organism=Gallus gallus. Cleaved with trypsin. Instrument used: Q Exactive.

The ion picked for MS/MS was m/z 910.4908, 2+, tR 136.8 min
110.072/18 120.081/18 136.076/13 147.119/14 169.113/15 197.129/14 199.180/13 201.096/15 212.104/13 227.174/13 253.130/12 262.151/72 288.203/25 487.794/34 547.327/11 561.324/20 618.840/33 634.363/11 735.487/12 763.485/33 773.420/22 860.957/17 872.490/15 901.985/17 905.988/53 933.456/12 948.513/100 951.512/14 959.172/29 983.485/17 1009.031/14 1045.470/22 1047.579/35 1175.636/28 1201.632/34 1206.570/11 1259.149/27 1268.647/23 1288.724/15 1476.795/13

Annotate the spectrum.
[(948.513, "y8"), (1047.579, "y9"), (1175.636, "y10"), (288.203, "y2"), (773.420, "b7"), (120.081, "imm(F)"), (901.985, "parent-NH3++"), (860.957, "y15++"), (1288.724, "y11"), (872.490, "b8"), (197.129, "b2"), (951.512, "b9-H2O"), (1476.795, "y13"), (136.076, "imm(Y)")]

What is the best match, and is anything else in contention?
VPFSTLQVPAYTIDLR (90%)

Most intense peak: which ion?
m/z 948.513 is labelled y8, which refers to the last 8 residues (PAYTIDLR), charge 1+.